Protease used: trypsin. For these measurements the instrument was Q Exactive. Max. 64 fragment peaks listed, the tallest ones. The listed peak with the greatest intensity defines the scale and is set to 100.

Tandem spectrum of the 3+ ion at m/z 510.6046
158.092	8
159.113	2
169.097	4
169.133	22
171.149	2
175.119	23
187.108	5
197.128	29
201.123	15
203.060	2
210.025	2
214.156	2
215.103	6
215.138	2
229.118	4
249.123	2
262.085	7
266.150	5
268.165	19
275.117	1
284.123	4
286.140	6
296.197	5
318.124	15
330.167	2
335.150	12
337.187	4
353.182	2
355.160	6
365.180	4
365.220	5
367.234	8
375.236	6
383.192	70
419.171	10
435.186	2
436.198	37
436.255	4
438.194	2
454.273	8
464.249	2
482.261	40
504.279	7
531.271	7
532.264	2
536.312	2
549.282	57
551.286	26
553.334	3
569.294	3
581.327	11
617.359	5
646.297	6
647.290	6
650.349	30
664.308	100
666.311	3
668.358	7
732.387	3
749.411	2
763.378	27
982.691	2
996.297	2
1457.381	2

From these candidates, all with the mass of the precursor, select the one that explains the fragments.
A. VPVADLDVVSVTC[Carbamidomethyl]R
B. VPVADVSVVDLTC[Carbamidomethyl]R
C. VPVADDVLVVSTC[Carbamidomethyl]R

Result: B, VPVADVSVVDLTC[Carbamidomethyl]R.

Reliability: almost certain
Peaks accounted for: {"158.092": "y1-17", "159.113": "VS-28 internal", "169.097": "VS-18 internal", "169.133": "a2", "175.119": "y1", "187.108": "VS internal", "197.128": "b2", "201.123": "DL-28 internal", "215.103": "DV internal", "215.138": "LT internal", "229.118": "DL internal", "262.085": "TC[Carbamidomethyl] internal", "268.165": "PVA internal", "286.140": "VAD internal", "296.197": "b3", "318.124": "y2-17", "330.167": "DLT internal", "335.150": "y2", "367.234": "b4", "383.192": "PVAD internal", "419.171": "y3-17", "436.198": "y3", "464.249": "b5-18", "482.261": "b5", "531.271": "y4-18", "549.282": "y4", "553.334": "a6", "569.294": "PVADVS internal", "581.327": "b6", "646.297": "y5-18", "650.349": "b7-18", "664.308": "y5", "668.358": "b7", "763.378": "y6"}